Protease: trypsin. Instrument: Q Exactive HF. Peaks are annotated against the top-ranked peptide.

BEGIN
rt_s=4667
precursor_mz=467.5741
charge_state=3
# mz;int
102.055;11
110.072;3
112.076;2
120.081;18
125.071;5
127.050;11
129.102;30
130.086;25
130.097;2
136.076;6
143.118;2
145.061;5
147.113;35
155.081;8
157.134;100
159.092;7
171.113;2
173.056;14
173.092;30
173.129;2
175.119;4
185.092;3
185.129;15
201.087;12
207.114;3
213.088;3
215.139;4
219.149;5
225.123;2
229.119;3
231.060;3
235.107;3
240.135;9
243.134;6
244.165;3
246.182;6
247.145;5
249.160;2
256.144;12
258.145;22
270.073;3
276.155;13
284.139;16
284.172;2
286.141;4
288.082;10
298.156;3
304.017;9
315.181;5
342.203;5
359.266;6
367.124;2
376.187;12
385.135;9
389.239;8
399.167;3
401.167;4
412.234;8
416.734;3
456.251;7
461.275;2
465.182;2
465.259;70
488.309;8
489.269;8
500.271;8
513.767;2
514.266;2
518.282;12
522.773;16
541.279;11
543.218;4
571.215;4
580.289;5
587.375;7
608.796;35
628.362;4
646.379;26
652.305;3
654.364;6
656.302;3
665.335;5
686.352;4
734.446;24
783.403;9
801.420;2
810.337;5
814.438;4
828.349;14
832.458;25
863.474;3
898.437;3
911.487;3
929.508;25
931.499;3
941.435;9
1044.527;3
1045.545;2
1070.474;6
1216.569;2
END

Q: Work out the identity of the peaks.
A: 102.06 -> imm. E, 129.10 -> y1-18, 130.09 -> y1-17, 143.12 -> int LG-28, 145.06 -> int GD-28, 147.11 -> y1, 157.13 -> a2, 159.09 -> imm. W, 171.11 -> int LG, 173.06 -> int GD, 185.09 -> int DP-28, 185.13 -> b2, 213.09 -> int DP, 215.14 -> int EI-28, 225.12 -> int EI-18, 231.06 -> int DD, 243.13 -> int EI, 256.14 -> int PW-28, 258.15 -> y2-18, 276.16 -> y2, 284.14 -> int PW, 286.14 -> int LGD, 288.08 -> int GDD, 315.18 -> y5-17^2, 385.14 -> int GDDP, 389.24 -> y3, 399.17 -> int DPW, 401.17 -> int LGDD, 412.23 -> int PWK, 416.73 -> y6^2, 456.25 -> y7-18^2, 465.26 -> y7^2, 500.27 -> y4-18, 513.77 -> y8-18^2, 514.27 -> y8-18^2 isotope, 518.28 -> y4, 522.77 -> y8^2, 541.28 -> int PWKE, 580.29 -> y9^2, 608.80 -> y10^2, 628.36 -> y5-18, 646.38 -> y5, 654.36 -> int PWKEI, 665.34 -> y11^2, 783.40 -> int PWKEIE, 814.44 -> y6-18, 832.46 -> y6, 929.51 -> y7, 1044.53 -> y8

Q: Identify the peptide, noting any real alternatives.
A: ALGDDPWKEIEK
Probability correct: 99%
Likely also present: AEFVELVK (2+, m/z 467.77): 201.09 -> b2, 246.18 -> y2, 359.27 -> y3, 488.31 -> y4, 587.38 -> y5, 734.45 -> y6